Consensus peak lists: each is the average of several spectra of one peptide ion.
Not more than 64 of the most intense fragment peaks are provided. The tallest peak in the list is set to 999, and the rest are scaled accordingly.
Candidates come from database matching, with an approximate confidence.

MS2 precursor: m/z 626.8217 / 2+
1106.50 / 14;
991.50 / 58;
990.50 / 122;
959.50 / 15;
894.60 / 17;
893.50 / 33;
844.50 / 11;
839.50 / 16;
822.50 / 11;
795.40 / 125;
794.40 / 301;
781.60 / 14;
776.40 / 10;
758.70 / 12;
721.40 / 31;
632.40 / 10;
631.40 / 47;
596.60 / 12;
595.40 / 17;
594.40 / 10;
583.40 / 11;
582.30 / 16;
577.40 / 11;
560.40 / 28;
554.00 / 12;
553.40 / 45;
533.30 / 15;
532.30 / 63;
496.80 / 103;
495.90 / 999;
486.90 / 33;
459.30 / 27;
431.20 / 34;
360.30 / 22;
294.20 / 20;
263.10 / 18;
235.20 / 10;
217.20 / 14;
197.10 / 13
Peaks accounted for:
294.20 y(2)
360.30 b(3)
459.30 b(4)
486.90 y(8)-H2O++
495.90 y(8)++
532.30 y(4)
533.30 y(4) M+1
553.40 y(9)++
631.40 y(5)
632.40 y(5) M+1
721.40 b(6)
794.40 y(6)
795.40 y(6) M+1
893.50 y(7)
894.60 y(7) M+1
959.50 b(8)
990.50 y(8)
991.50 y(8) M+1
1106.50 b(9)
Match: FDPVYVTHFK
How sure: very strong
Could also be: none close
Mods: none; Calculated mass: 1251.6288 Da; Protein: Glutathionyl-hydroquinone reductase YqjG (yqjG, P42620); Protein positions: 249-258; Taxon: Escherichia coli; Residues whose order the peaks leave open: T7-H8

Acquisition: The biological material was derived from Escherichia coli. The method of fragmentation was CID. Low-resolution MS/MS; allow 0.5 m/z on fragment masses.